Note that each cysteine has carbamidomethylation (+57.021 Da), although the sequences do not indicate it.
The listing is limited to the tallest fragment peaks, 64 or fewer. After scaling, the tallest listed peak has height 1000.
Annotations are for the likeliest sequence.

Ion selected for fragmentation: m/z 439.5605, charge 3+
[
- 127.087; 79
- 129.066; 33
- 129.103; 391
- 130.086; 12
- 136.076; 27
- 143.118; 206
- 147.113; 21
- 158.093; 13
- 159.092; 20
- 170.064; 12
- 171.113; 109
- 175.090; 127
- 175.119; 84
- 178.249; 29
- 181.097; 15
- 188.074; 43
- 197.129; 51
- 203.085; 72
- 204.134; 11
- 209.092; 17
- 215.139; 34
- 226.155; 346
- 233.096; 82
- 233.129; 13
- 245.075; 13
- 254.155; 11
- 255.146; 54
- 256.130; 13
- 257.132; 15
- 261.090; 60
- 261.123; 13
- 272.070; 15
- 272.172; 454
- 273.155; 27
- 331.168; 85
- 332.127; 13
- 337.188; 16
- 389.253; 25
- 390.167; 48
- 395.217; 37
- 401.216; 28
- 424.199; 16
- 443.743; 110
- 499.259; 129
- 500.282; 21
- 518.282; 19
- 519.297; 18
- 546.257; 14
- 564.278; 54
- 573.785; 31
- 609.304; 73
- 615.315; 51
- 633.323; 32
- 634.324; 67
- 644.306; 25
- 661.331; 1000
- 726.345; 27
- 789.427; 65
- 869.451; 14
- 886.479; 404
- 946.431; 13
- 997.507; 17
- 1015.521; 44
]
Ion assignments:
175.12 y1
272.17 y2
401.22 y3
564.28 y4
661.33 y5
331.17 y5++
789.43 y6
395.22 y6++
886.48 y7
443.74 y7++
1015.52 y8
573.79 y9++
609.30 y10++
171.11 b2
158.09 y1-NH3
255.15 y2-NH3
644.31 y5-NH3
869.45 y7-NH3
997.51 y8-H2O
499.26 y8-H2O++
143.12 a2
175.09 internal AM-CO
203.09 internal AM
226.16 internal PK
233.10 internal ME-CO
233.13 internal PY-CO
261.09 internal ME
261.12 internal PY
332.13 internal AME
390.17 internal PYE
615.32 internal PKPYE
136.08 Y immonium
Rank 1: VAMEPKPYEPR
Confidence: 99%
Formula: C59H93N15O17S
Calculated monoisotopic mass: 1315.6595 Da
Mass error: +0.2 ppm
Share of listed intensity explained: 77%
Bonds covered: 10 of 10
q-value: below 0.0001
Species: Moorella thermoacetica
Precursor neutral mass: 1315.660 Da

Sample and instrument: Origin (species): Moorella thermoacetica ATCC 39073. Sample conditions: strain: ATCC 39073. Protease for the digest: trypsin. Recorded with HCD fragmentation (instrument: Orbitrap Fusion Lumos).